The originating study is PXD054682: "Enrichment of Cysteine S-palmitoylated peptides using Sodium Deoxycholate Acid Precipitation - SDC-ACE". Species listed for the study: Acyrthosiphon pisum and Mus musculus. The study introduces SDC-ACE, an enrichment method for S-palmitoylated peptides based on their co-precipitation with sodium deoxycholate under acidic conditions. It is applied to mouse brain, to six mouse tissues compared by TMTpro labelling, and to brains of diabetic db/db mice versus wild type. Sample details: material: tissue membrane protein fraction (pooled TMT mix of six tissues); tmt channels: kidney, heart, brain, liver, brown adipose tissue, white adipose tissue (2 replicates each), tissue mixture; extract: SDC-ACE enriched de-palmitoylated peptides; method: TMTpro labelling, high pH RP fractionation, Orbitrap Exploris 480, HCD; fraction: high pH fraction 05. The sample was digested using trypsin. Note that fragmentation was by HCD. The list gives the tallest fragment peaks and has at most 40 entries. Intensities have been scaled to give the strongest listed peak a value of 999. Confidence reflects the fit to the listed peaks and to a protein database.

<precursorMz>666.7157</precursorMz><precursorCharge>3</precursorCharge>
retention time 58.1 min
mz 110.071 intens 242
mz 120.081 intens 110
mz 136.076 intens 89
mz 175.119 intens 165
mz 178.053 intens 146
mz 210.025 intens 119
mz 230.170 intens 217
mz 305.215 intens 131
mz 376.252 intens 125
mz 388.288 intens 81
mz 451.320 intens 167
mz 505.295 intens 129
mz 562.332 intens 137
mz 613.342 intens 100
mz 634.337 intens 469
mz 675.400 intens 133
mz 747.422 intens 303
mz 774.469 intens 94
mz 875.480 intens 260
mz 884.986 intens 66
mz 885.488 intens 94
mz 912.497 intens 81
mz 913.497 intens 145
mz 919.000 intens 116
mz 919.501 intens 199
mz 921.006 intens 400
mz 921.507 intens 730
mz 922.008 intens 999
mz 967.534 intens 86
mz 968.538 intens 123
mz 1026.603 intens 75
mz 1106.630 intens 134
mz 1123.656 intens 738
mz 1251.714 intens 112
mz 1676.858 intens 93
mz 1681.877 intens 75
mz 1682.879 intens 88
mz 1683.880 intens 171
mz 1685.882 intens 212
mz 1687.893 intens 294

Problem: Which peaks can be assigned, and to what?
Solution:
ion	m/z
y8	1123.656
b3	634.337
b4	747.422
b5	875.480
y1	175.119
y8(2+)	562.332
y8-NH3	1106.630
whole tag	305.215
b2	505.295
b1	376.252
y9	1251.714
Imm-F	120.081
y7	1026.603

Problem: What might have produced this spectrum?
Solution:
- [+304.2071]-AEELQPGFSK[+304.2071]AGR (firm, 99%)

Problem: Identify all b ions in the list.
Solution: b1, b2, b3, b4 and b5.